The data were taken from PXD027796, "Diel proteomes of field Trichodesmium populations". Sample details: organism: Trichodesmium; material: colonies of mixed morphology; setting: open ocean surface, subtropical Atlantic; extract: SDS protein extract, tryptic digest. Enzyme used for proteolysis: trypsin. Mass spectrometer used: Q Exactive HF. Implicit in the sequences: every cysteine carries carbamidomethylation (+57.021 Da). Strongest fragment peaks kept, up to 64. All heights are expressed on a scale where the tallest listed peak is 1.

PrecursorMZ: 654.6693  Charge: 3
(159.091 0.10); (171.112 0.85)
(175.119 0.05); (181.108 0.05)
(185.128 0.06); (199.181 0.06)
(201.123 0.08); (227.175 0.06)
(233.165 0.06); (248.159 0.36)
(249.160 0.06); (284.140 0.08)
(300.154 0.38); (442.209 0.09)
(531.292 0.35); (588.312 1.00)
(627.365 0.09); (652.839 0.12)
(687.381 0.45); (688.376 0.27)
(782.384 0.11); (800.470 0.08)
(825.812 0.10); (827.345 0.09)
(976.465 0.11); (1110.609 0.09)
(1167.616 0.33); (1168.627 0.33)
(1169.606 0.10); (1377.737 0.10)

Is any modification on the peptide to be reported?
No modification to report.

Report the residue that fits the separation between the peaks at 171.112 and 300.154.
A gap of 129.042 fits glutamate (E), residue mass 129.043.

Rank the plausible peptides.
GLEVGMAHGYFIVGPWTK
How sure: almost certain
Alternatives: none found

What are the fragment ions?
immonium W 159.091, b2 171.112, y2 248.159, int(PW) 284.140, b3 300.154, int(GPWT) 442.209, y4 531.292, y5 588.312, y11²⁺ 652.839, y6 687.381, y14²⁺ 782.384, y7 800.470, y10 1167.616, y10+i 1168.627